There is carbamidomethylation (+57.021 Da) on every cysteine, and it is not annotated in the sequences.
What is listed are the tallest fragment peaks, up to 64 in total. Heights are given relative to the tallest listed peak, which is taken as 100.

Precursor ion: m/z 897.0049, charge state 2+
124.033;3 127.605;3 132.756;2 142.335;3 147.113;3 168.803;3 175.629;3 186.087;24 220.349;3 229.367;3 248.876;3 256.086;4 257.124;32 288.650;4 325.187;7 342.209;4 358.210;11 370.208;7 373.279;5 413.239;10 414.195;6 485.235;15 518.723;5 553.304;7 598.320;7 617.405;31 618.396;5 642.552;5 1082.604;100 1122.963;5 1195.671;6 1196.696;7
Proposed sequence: ANALDLIGFNFPFIIK
Match probability: 0.99
Alternatives: none
Molecular formula: C88H133N19O21 | Calculated mass: 1791.9923 Da | Mass error: +1.6 ppm | Share of listed intensity explained: 74% | Bonds covered: 9 of 15 | Organism: Helicobacter pylori | Observed mass: 1791.995 Da
Fragment ions:
147.113  y1+ +K
373.279  y3+ +II
617.405  y5+ +PF
1082.604  y9+
186.087  b2+ +AN
257.124  b3+ +A
370.208  b4+ +L
485.235  b5+ +D
598.320  b6+ +L
358.210  int(PFI)
413.239  int(ALDL)
414.195  int(NALD)

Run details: Sample conditions: organism: Helicobacter pylori. Enzyme used for proteolysis: trypsin.